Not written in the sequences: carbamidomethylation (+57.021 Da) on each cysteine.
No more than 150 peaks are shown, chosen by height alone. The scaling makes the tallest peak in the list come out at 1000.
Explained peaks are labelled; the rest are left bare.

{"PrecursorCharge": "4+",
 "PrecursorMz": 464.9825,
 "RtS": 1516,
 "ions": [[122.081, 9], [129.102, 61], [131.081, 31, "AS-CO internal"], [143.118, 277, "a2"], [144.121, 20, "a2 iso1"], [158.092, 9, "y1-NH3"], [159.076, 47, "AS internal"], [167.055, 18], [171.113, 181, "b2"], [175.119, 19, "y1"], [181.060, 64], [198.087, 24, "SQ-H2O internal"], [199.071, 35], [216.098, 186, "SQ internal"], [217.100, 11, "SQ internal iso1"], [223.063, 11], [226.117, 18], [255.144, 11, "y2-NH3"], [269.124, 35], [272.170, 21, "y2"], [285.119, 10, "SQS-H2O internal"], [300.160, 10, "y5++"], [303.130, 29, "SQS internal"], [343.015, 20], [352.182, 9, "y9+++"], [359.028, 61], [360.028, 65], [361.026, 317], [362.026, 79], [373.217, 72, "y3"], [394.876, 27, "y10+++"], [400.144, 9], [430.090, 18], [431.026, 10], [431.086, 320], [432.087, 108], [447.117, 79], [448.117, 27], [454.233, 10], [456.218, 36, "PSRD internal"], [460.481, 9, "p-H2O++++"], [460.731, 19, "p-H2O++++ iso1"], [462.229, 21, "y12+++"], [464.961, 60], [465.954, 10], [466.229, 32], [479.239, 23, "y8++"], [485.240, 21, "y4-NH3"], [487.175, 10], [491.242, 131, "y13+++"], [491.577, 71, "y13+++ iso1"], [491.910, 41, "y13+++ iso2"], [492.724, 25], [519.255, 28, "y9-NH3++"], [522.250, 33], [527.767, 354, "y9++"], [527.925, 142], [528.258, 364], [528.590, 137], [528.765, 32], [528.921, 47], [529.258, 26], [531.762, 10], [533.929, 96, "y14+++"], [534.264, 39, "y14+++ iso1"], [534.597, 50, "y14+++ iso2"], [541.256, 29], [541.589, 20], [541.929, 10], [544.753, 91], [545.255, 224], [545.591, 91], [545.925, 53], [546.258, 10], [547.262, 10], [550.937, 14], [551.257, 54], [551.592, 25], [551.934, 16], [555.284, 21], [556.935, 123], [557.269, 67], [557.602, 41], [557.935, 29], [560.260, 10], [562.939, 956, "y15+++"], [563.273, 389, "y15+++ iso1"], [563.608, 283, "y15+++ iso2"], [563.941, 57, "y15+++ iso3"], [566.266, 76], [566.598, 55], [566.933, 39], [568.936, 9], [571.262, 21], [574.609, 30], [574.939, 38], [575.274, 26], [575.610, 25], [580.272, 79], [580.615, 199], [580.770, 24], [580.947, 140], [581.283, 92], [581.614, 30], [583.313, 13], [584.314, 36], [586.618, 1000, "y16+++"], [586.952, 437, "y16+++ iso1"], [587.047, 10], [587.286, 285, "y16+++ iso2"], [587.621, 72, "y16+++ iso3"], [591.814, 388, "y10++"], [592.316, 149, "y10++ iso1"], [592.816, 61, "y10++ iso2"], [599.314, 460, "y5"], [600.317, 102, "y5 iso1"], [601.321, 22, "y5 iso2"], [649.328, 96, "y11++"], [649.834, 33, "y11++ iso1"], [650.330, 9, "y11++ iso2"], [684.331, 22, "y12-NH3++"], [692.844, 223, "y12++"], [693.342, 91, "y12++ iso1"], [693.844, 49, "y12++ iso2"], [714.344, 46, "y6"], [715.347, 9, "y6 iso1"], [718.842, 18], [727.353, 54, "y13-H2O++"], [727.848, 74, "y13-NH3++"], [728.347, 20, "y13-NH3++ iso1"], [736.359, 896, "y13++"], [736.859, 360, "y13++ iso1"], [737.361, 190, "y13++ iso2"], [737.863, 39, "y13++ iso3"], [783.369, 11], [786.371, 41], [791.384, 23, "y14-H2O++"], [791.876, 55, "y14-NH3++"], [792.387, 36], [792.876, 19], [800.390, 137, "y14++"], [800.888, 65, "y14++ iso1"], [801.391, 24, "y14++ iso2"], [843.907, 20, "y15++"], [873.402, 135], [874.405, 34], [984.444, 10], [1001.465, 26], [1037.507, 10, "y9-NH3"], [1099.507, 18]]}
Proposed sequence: VASQSSDKPSRDPETPR
Chance of being right: 99%
Modified residues: none
Molecular formula: C75H125N25O30
Explained intensity: 67%

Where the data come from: The sample was sourced from Homo sapiens. Fragmentation was carried out by HCD.